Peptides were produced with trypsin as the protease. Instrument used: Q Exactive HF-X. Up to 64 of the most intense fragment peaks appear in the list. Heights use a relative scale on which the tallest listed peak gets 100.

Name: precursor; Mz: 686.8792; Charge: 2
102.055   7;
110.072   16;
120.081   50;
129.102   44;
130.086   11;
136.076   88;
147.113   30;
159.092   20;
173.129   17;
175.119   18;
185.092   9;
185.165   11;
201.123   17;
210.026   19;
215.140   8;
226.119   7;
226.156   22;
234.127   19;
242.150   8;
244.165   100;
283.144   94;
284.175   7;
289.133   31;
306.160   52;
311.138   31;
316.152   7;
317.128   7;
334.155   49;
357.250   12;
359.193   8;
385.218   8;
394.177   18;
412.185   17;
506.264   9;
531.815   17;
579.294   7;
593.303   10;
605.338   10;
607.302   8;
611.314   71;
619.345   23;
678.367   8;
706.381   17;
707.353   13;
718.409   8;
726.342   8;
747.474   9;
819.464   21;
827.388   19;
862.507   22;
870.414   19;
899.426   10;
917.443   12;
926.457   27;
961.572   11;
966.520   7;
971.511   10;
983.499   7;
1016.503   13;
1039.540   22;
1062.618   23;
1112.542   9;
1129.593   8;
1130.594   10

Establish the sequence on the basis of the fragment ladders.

The precursor at m/z 686.8792 with charge 2+ has a neutral mass of 1371.744 Da.

With water plus a proton (19.018) as the starting point, the y ladder from the C-terminus reads:
y1 147.113: +128.095 = K
y2 244.165: +97.052 = P
y3 357.250: +113.085 = L/I
y? 747.474: +390.224 = a gap (residues unknown)
y? 862.507: +115.033 = D
y? 961.572: +99.065 = V
y? 1062.618: +101.046 = T
Delta (MH+ - last y): 310.13 = maybe F + Y; order not shown

b series, read from the N-terminus, beginning at a proton (1.007):
b2 311.138: +310.131 = maybe F + Y; order not shown
b3 412.185: +101.047 = T
b? 917.443: +505.258 = a gap (residues unknown)
b? 1016.503: +99.060 = V
b? 1129.593: +113.090 = L/I
Remaining mass between the last b ion and MH+ - H2O: 225.15 = maybe K + P; order not shown

From b 917.443, y 747.474 and the neutral mass: 291.16 = maybe K + Y; order not shown

These steps get as far as [gap 310.131]TVD[gap 291.16]VLPK, leaving the gaps open. Mass does not tell L from I, so L stands for either.

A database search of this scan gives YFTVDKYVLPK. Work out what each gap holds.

The gap of 310.131 is YF, calculated 310.132.
The gap of 291.16 is KY, calculated 291.158.
Peptide mass: 1371.744 Da (calculated).

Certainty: almost certain, 99%
Peak assignments:
  120.081 immonium F
  129.102 y1-H2O
  130.086 y1-NH3
  136.076 immonium Y
  147.113 y1
  173.129 int TV-CO
  201.123 int TV
  226.156 y2-H2O
  244.165 y2
  283.144 a2
  311.138 b2
  316.152 int TVD
  357.250 y3
  394.177 b3-H2O
  412.185 b3
  506.264 int VDKY
  531.815 y9++
  678.367 p-NH3++
  747.474 y6
  862.507 y7
  899.426 b7-H2O
  917.443 b7
  961.572 y8
  1016.503 b8
  1062.618 y9
  1129.593 b9
  1130.594 b9 isotope